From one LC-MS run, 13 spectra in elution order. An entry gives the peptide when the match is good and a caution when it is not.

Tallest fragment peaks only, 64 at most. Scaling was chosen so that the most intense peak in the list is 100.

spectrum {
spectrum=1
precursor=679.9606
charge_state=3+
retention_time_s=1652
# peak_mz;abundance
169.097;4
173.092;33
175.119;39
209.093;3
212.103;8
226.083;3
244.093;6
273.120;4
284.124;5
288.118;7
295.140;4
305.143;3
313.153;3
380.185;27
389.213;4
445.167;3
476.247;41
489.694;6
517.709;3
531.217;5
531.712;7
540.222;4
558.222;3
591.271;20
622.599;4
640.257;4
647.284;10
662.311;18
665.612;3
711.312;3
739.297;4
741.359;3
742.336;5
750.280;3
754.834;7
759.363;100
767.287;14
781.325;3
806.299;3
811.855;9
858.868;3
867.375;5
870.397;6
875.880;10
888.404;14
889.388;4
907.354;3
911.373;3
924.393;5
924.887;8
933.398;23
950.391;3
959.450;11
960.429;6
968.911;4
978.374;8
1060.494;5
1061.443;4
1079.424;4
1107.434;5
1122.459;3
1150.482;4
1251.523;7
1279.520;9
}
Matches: no peptide assigned

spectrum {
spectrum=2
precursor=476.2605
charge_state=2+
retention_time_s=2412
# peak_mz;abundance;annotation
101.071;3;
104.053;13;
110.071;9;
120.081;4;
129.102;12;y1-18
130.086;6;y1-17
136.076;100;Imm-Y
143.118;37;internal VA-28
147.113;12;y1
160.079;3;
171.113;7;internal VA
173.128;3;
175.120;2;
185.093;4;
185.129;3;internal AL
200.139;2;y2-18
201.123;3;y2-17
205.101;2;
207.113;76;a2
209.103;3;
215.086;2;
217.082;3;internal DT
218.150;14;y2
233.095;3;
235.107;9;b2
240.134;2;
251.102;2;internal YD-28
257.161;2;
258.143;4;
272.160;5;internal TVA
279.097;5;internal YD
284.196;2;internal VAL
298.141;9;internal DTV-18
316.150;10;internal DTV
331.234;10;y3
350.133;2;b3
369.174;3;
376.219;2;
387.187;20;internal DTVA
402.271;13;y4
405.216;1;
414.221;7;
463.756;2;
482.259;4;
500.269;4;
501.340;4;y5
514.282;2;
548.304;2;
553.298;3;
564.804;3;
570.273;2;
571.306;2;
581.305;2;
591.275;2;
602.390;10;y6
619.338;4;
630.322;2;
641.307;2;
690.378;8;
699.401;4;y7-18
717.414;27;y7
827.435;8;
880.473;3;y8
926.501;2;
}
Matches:
* AYDTVALAK	99%
Elemental formula: C43H70N10O14
Explained intensity: 77%

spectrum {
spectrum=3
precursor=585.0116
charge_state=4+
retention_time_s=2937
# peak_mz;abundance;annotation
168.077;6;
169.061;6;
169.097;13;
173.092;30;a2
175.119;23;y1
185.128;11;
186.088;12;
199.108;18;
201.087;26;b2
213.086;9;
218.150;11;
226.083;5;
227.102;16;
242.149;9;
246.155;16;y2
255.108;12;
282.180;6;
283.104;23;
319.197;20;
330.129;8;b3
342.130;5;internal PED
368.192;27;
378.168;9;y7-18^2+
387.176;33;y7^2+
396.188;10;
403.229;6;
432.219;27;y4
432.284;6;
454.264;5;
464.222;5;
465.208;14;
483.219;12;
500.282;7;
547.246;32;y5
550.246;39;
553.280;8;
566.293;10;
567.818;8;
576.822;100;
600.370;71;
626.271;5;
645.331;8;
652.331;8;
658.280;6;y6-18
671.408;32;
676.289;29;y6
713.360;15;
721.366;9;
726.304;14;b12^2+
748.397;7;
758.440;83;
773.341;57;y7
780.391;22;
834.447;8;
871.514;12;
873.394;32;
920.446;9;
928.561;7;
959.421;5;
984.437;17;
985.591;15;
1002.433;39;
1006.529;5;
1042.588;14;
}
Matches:
* AEEYGSHDK[Carbamidomethyl]TFEIPEDGEAR	25%
* AEEYGSH[Carbamidomethyl]DKTFEIPEDGEAR	10%
* something unlisted	65%
The peaks do not settle the modification site.

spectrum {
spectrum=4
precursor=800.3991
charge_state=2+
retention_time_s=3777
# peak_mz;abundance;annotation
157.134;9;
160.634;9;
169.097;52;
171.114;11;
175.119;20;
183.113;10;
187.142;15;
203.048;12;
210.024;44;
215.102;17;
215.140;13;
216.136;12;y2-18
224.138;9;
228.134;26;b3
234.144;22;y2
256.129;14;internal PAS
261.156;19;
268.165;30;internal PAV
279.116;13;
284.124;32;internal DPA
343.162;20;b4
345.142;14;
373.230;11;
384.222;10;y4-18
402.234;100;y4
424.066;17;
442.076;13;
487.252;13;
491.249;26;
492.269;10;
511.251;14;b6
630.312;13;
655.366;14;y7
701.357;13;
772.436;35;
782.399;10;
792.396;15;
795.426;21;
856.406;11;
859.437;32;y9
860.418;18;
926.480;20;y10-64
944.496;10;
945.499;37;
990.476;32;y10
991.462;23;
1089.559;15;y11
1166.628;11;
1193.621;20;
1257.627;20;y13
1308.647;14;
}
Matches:
* AGVDPAVMGM[Oxidation]GPVPASK	95%
Elemental formula: C68H114N18O22S2
Explained intensity: 40%

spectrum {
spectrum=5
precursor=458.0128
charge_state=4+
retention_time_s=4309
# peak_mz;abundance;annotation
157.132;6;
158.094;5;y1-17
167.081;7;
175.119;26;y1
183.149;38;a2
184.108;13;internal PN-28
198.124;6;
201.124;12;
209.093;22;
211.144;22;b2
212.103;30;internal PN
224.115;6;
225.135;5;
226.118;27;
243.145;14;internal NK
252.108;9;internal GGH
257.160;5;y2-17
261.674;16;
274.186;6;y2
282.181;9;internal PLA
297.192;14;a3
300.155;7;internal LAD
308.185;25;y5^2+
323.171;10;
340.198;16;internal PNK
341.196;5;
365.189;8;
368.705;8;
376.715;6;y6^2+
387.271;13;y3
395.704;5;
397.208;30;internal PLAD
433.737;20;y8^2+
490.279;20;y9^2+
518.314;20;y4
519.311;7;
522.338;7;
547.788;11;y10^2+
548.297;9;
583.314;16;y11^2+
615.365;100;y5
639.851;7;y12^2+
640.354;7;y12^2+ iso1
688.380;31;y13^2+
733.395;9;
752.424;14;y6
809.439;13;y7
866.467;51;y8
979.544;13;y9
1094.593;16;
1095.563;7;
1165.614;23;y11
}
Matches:
* LPNKPLADIGGHPMIVR as its M+1 isotope	99%
Elemental formula: C82H138N24O21S
Explained intensity: 76%

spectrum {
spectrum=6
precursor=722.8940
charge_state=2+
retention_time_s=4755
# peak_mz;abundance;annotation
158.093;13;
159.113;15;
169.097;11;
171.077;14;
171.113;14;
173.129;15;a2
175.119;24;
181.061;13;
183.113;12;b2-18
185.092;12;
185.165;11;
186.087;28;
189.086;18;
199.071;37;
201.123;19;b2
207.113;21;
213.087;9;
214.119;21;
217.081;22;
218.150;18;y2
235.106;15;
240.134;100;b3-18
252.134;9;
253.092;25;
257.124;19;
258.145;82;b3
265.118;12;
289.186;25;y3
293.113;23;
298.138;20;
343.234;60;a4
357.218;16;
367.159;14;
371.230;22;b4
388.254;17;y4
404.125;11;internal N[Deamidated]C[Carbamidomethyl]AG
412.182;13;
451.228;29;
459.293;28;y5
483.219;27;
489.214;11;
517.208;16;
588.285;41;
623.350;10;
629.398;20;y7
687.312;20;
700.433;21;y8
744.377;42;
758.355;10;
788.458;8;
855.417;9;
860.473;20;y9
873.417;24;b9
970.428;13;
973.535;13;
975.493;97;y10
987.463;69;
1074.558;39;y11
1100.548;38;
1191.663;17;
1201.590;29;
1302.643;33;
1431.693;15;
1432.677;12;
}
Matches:
* LSGLVN[Deamidated]C[Carbamidomethyl]AGIAVAAK	99%
Elemental formula: C62H109N17O20S
Explained intensity: 41%

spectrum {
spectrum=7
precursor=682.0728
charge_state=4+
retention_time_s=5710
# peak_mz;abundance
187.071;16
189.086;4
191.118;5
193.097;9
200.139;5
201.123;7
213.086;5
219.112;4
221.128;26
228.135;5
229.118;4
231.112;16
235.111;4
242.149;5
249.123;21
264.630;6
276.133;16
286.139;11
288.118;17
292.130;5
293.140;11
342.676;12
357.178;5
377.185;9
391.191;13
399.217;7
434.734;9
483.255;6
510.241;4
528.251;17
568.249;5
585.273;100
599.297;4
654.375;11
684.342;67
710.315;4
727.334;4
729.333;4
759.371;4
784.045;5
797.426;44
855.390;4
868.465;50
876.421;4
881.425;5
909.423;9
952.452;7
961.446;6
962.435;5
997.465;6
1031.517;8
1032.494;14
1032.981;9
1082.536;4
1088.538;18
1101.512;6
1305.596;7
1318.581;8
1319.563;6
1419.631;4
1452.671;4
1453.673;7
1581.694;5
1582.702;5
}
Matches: unknown

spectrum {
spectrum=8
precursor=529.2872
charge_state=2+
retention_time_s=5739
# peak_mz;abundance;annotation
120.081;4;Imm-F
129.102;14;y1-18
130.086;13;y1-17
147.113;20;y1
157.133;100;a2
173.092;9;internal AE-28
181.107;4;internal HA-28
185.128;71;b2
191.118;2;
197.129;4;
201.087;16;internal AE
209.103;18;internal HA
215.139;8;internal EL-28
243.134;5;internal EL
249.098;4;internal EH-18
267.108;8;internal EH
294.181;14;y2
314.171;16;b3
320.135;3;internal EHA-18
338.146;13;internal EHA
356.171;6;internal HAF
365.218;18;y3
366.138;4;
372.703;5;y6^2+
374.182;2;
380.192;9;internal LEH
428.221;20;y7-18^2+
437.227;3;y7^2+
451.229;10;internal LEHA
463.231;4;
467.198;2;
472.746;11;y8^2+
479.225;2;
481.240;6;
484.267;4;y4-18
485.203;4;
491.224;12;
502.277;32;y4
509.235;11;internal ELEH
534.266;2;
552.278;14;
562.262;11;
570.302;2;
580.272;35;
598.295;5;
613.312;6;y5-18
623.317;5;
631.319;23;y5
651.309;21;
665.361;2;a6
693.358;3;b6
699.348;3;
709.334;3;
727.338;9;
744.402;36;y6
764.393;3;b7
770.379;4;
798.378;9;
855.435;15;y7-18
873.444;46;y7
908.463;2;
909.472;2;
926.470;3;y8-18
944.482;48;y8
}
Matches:
* LAELEHAFK	99%
Elemental formula: C49H76N12O14
Explained intensity: 79%

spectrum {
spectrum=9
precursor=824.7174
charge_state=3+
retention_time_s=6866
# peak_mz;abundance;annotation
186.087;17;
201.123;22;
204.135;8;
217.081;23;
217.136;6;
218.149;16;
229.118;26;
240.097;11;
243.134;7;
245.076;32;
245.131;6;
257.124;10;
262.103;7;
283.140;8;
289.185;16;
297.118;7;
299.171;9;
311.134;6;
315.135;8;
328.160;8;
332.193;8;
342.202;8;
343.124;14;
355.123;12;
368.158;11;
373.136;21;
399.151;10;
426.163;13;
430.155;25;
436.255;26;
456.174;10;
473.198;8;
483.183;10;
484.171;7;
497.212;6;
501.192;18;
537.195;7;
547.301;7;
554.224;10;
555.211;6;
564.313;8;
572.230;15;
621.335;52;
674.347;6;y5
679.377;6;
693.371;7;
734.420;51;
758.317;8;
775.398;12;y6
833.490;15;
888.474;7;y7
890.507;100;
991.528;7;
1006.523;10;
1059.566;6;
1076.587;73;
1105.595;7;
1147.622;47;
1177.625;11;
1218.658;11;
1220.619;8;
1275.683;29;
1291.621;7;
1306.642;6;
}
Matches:
* QPEFTQIDC[Carbamidomethyl]ETSFLTEQEIR as its M+1 isotope	60%
* something unlisted	40%

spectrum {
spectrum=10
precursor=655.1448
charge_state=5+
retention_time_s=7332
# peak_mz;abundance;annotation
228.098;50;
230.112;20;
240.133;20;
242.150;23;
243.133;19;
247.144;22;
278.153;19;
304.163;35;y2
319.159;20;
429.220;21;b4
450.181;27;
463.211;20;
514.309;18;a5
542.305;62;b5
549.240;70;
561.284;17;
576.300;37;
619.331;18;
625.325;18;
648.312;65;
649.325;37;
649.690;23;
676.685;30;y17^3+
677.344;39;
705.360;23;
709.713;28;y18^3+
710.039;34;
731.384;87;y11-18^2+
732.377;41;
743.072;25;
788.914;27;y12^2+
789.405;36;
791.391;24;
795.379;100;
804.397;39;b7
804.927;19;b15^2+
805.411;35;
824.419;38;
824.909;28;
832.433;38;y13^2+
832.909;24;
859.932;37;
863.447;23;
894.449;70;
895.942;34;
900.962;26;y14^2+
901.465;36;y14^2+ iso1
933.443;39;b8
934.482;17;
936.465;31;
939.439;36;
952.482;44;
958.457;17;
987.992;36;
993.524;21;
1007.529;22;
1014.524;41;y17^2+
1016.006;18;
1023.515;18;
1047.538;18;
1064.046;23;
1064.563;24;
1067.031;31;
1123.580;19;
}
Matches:
* RASNIFDELVVGVAHSPNK[Carbamidomethyl]RPFFSLEER	35%
* something unlisted	65%

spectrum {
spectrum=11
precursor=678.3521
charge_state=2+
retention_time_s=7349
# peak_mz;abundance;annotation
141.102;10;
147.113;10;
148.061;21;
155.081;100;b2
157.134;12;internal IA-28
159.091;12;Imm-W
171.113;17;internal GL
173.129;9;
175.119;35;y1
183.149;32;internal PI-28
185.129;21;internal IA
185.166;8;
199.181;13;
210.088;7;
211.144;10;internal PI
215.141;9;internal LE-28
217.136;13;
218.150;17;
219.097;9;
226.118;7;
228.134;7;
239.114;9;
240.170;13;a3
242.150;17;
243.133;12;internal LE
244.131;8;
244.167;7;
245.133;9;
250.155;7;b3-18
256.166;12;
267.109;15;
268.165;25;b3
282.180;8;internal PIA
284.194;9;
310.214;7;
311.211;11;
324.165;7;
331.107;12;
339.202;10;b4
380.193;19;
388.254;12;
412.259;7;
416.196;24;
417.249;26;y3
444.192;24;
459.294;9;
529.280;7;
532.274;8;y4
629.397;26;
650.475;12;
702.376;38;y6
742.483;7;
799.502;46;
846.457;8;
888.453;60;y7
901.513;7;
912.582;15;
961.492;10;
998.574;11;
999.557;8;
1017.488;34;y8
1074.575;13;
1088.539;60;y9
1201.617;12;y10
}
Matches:
* GPIAEWGLDLER	99%
Elemental formula: C61H94N16O19
Explained intensity: 52%

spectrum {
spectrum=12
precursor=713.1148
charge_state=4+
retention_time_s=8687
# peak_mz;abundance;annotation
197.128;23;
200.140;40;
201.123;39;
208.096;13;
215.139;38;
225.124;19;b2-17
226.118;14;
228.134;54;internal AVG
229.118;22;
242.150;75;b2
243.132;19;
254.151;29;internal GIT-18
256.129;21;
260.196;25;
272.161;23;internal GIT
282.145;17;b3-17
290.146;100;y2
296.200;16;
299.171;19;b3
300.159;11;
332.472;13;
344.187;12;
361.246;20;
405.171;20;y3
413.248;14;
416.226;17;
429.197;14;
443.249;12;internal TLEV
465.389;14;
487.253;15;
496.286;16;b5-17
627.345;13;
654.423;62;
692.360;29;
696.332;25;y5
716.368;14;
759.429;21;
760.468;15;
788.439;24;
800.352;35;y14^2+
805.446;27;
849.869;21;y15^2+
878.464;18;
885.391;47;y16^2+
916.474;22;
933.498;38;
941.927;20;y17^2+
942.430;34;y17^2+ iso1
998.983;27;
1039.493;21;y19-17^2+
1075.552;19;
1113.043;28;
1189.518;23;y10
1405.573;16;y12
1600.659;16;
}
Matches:
* LQGITLEVIIAVGHTDSFGSDKYN[Deamidated]DR	90%
Elemental formula: C125H197N33O43
Explained intensity: 45%

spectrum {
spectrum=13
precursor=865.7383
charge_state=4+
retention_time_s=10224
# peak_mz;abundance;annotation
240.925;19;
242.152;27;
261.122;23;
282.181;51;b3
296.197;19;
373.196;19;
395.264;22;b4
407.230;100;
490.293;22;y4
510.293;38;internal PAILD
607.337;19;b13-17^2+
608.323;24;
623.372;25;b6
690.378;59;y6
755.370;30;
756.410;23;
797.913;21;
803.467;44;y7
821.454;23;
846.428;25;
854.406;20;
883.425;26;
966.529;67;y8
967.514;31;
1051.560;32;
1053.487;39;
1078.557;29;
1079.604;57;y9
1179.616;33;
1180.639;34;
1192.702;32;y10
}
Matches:
* IPAILDPNGPGGKPLALWESGAILLYLAEK[Carbamidomethyl]TGK	35%
* something unlisted	65%

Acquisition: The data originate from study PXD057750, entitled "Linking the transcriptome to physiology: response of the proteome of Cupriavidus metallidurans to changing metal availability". The sample was taken from Cupriavidus metallidurans CH34. Recorded for this sample: medium: Tris-buffered mineral salt medium with sodium gluconate. For digestion, trypsin was used. These are HCD spectra acquired on Orbitrap Exploris 480.